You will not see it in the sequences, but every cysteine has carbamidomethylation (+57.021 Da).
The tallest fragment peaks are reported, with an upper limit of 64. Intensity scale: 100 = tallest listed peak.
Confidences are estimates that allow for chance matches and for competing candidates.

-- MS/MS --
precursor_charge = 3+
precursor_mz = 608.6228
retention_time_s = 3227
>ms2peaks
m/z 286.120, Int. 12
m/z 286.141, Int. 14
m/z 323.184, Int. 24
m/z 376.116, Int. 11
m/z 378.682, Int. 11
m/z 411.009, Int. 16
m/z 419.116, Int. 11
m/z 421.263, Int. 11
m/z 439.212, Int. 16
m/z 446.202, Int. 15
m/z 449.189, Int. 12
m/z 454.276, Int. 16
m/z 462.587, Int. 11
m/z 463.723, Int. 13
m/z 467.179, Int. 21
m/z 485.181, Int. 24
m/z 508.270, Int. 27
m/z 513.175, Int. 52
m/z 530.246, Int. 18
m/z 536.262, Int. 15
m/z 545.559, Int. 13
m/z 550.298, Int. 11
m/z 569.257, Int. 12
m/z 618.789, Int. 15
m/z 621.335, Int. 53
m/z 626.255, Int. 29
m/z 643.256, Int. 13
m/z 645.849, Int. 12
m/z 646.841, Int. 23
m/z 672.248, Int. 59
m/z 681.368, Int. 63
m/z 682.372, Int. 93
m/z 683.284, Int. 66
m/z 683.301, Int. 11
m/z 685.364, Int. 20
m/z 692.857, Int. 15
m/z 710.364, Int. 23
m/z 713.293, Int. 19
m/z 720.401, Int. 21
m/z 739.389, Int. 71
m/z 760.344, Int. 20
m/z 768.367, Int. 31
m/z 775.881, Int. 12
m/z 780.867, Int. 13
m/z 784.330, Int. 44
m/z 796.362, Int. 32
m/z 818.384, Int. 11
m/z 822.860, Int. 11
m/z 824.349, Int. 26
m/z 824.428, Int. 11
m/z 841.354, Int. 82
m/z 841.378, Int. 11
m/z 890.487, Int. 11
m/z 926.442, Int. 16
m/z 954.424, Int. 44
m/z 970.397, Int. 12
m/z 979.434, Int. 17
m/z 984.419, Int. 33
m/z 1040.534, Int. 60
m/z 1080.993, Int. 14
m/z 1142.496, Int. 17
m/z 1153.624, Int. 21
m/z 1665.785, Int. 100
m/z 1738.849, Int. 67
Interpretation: SADMEHLGIMGPMIHGK
Assignment confidence: secure
Modifications: none
Matched intensity: 43%
Backbone bonds with an ion: 11 of 16
Observed mass: 1822.847 Da
Fragment matches: 286.12 MGP internal; 323.18 y(3)-H2O; 376.12 DME internal; 439.21 MIHG internal; 454.28 y(4); 513.18 DMEH internal; 536.26 PMIHG internal; 645.85 y(12)(2+); 682.37 y(6); 710.36 y(13)(2+); 739.39 y(7); 775.88 y(14)(2+); 784.33 b(7); 841.35 b(8); 926.44 a(9); 954.42 b(9); 1040.53 y(10); 1142.50 b(11); 1153.62 y(11); 1665.79 y(15)

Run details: The digest was prepared with trypsin. The data come from timsTOF Pro.